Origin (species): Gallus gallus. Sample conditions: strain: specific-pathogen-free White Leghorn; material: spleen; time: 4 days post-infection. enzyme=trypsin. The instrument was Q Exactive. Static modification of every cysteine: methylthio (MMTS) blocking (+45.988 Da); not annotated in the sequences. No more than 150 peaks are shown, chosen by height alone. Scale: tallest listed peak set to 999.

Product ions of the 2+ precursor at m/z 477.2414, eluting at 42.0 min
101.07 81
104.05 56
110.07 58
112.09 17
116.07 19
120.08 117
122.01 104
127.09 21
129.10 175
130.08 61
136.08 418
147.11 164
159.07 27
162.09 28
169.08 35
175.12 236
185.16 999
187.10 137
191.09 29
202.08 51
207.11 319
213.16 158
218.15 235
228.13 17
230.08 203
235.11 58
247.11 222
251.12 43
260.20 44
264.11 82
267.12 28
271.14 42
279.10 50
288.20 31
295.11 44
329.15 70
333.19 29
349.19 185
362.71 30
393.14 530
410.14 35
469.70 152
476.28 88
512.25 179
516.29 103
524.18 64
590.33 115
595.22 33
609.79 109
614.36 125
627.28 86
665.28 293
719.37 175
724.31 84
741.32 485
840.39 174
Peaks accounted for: 147.11 is y1+; 218.15 is y2+; 349.19 is y3+; 512.25 is y4+; 627.28 is y5+; 741.32 is y6+; 840.39 is y7+; 213.16 is b2+; 185.16 is a2+; 202.08 is internal-ND-CO; 230.08 is internal-ND; 267.12 is internal-YM-CO; 279.10 is internal-DY; 295.11 is internal-YM; 329.15 is internal-VND; 393.14 is internal-NDY; 410.14 is internal-DYM; 524.18 is internal-NDYM; 104.05 is M immonium; 136.08 is Y immonium
Peptide call: LVNDYMAK
Posterior probability: 0.99
Modifications: none
Calculated mass: 952.4688 Da
Mass error: -0.6 ppm
Backbone bonds with an ion: 7 of 7
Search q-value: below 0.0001
Measured neutral mass: 952.468 Da
Stretches of unproven order: none